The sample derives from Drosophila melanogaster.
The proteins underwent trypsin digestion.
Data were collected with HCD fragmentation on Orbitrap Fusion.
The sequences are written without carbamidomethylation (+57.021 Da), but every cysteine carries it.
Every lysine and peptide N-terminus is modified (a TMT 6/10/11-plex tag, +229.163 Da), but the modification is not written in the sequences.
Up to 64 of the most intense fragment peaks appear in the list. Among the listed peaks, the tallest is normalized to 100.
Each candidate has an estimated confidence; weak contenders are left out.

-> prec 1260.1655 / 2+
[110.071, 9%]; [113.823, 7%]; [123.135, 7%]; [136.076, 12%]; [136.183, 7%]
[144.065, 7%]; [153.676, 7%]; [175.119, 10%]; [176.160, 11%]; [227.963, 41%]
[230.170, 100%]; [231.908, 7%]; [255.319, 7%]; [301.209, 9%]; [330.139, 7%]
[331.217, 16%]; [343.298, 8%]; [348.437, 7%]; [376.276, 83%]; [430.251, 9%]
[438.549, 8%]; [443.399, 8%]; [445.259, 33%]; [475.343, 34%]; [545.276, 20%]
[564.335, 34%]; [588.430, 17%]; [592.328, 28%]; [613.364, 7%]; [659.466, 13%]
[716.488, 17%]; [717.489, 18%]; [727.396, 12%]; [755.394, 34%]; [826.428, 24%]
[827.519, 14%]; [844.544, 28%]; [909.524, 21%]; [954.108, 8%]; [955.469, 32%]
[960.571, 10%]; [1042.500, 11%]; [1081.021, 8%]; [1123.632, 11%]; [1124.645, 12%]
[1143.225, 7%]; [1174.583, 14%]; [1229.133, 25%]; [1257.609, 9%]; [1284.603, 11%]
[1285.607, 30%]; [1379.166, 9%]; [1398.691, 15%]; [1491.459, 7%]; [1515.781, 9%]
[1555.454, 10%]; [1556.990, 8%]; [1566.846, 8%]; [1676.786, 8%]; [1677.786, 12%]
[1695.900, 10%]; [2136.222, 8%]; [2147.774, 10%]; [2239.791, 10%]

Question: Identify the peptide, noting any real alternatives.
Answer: TNFYAESGGQIYDQGALVK, probability 0.99

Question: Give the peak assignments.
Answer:
immonium Y 136.076
cleaved tag 230.170
int. SGGQ 330.139
b1 331.217
y1 376.276
b2 445.259
y2 475.343
a3 564.335
y3 588.430
b3 592.328
y4 659.466
y5 716.488
a4 727.396
b4 755.394
b5 826.428
y6-NH3 827.519
y6 844.544
b6 955.469
b7 1042.500
b10 1284.603

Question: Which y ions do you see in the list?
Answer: y1, y2, y3, y4, y5 and y6.

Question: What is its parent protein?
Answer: Alanine--tRNA ligase, cytoplasmic (AlaRS, Q9VLM8), residues 534 to 552 (not unique: other genes encoding it, 1).